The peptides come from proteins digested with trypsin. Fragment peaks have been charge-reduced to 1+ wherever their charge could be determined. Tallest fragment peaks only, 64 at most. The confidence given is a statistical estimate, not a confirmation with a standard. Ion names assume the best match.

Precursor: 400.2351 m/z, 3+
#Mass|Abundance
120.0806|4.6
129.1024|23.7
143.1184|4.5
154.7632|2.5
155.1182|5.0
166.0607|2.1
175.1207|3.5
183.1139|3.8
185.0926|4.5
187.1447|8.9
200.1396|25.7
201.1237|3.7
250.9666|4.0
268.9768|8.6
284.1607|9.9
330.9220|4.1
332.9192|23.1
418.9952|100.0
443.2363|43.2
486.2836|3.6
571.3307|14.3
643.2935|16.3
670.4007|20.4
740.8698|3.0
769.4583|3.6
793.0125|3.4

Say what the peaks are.
175.1207: y(1)
200.1396: a(2)
443.2363: y(4)
486.2836: y(9)²⁺
571.3307: y(5)
670.4007: y(6)
769.4583: y(7)

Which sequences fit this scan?
NITTVVKPGNR (secure)